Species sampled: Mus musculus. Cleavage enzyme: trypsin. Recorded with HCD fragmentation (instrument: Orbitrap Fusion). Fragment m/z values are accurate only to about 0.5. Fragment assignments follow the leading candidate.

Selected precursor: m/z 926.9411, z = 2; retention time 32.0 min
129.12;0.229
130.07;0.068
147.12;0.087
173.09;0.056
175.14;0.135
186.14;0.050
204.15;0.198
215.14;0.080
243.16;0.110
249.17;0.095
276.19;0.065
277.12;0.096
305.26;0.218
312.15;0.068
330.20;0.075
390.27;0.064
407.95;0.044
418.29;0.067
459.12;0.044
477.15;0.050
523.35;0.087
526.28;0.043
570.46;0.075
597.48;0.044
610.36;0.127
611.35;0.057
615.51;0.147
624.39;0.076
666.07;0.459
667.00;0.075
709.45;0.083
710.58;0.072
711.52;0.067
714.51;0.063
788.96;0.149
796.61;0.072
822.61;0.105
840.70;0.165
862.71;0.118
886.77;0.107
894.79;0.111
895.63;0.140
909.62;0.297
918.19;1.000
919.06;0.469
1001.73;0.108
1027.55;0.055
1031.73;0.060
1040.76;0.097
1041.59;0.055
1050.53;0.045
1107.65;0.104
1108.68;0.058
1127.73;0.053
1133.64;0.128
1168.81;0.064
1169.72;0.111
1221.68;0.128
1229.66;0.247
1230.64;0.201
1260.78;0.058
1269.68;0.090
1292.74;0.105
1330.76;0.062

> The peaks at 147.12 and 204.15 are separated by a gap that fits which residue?
Delta = 57.03; match: glycine (G) (residue mass 57.02).

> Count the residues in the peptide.
Length: 17 residues.

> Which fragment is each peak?
y1 147.12
y2 204.15
y3 305.26
y4 418.29
y12 1229.66
y13 1330.76
y13^2+ 666.07
y15^2+ 788.96
y16^2+ 862.71
b2 277.12
b4 523.35
b5 624.39
y1-18 129.12
y2-18 186.14
b3-18 390.27
a2 249.17
y12^2+ or b11-18^2+ 615.51
p-18^2+ 918.19
y12 isotope 1230.64

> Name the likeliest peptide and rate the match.
EFMDTPGERSPSTLTGK
Probability: 99%

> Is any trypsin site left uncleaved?
The number of missed sites is 1: after R9.

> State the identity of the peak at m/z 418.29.
Peak m/z 418.29 -> y4: the last 4 residues (LTGK), charge 1+.

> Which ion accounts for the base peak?
Peak at m/z 918.19, assigned p-18^2+: the whole peptide after loss of water.